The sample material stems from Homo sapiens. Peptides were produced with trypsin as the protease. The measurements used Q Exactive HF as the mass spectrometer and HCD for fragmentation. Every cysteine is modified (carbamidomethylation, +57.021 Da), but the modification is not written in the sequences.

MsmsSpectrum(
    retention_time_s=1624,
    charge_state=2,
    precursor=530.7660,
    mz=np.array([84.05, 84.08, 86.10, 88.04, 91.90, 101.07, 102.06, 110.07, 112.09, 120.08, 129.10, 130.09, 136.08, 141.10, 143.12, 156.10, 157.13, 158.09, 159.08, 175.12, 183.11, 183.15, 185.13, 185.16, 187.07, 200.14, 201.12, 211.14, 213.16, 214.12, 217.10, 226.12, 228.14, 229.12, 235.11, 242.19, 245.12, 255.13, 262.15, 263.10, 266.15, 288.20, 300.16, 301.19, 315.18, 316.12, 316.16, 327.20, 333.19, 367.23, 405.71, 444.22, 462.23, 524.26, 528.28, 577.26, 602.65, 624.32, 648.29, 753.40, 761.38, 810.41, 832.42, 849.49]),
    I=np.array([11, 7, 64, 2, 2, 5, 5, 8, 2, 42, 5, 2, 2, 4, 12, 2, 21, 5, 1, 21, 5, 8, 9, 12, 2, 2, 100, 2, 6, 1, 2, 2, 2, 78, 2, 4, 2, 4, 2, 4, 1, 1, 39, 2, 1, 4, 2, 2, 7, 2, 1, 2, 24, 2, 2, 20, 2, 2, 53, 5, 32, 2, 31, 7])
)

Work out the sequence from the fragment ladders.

Neutral mass 1059.517 Da (precursor m/z 530.7660, 2+).

From the C-terminus, the y series, with water plus one proton (19.018) as its origin:
y1 175.12: +156.10 = R
y2 262.15: +87.03 = S
y3 333.19: +71.04 = A
y4 462.23: +129.04 = E
y5 577.26: +115.03 = D
y6 648.29: +71.03 = A
y7 761.38: +113.09 = L/I
y8 832.42: +71.04 = A
Spacing between the final y ion and MH+: 228.10 = a gap (could be D + L/I, or E + V, or M + P, or N + N, in either order)

For the b series, read from the N-terminus and start from a proton (1.007):
b2 229.12: +228.11 = a gap (could be D + L/I, or E + V, or M + P, in either order)
b3 300.16: +71.04 = A

Combined: [gap 228.11]ALADEASR. These steps give only the mass of each gap. L stands for leucine or isoleucine, which have the same mass.

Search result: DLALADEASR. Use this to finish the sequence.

DL accounts for the 228.11 gap (calc. 228.111).
The peptide's calculated mass is 1059.520 Da.

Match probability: 0.99
Assignments: 175.12 -> y1 | 262.15 -> y2 | 333.19 -> y3 | 462.23 -> y4 | 577.26 -> y5 | 648.29 -> y6 | 761.38 -> y7 | 832.42 -> y8 | 229.12 -> b2 | 300.16 -> b3 | 158.09 -> y1-NH3 | 245.12 -> y2-NH3 | 315.18 -> y3-H2O | 316.16 -> y3-NH3 | 444.22 -> y4-H2O | 88.04 -> a1 | 201.12 -> a2 | 157.13 -> internal LA-CO | 159.08 -> internal AS | 185.13 -> internal LA | 187.07 -> internal AD | 316.12 -> internal ADE | 84.05 -> imm E-H2O | 86.10 -> imm L/I | 102.06 -> imm E | 112.09 -> imm R-NH3